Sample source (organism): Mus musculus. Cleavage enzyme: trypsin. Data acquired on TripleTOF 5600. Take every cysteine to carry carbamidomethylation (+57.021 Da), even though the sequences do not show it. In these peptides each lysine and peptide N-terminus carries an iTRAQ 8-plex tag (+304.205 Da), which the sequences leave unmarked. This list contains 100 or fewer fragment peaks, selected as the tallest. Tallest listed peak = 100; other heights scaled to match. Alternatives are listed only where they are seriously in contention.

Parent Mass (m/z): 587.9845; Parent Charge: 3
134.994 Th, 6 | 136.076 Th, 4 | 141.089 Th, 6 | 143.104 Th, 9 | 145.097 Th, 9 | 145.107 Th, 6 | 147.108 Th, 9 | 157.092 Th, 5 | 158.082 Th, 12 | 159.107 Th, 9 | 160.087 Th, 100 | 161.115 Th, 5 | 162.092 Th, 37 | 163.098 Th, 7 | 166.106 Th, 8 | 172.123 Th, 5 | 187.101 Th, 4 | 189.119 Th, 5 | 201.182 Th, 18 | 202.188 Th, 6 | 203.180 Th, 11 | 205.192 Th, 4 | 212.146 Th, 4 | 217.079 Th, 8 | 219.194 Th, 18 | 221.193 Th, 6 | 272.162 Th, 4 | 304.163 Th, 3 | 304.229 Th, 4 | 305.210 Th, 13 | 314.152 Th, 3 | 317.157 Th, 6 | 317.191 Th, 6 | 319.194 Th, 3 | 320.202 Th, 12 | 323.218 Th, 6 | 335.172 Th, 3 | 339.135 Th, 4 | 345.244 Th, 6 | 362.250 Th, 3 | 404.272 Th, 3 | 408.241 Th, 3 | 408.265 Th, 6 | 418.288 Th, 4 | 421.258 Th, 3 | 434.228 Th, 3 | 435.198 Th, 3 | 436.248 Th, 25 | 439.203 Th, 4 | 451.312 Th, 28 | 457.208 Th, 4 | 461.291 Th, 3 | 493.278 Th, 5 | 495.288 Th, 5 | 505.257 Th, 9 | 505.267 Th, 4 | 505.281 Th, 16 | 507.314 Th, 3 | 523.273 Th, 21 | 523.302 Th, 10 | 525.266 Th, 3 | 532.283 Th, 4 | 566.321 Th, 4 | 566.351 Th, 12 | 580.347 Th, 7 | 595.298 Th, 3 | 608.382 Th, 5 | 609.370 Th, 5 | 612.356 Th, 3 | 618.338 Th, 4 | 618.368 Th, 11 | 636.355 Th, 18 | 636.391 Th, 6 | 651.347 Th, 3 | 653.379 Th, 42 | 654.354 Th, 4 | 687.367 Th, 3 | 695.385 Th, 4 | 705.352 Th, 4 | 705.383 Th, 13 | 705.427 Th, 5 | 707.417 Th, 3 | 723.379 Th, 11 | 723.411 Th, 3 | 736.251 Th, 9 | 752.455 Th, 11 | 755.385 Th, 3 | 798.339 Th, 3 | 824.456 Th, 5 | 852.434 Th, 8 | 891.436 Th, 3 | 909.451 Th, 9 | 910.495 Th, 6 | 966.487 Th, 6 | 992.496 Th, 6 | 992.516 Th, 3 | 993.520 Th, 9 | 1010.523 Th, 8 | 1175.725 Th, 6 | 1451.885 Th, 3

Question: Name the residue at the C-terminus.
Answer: Residue: lysine (K).

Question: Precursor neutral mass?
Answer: Multiplying (m/z − 1.00728) by 3 gives a neutral mass of 1760.932 Da.

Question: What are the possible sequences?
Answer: MSISEGTVSDK
Est. probability: 0.99
Other contenders: n/a

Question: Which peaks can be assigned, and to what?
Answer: 451.312 -> y1, 566.351 -> y2, 653.379 -> y3, 752.455 -> y4, 436.248 -> b1, 723.411 -> b4, 852.434 -> b5, 909.451 -> b6, 1010.523 -> b7, 636.355 -> y3-17, 505.281 -> b2-18, 618.368 -> b3-18, 705.383 -> b4-18, 992.496 -> b7-18, 408.265 -> a1, 495.288 -> a2, 608.382 -> a3, 824.456 -> a5

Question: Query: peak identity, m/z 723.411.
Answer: The m/z 723.411 peak is b4, meaning the first 4 residues (MSIS), charge 1+.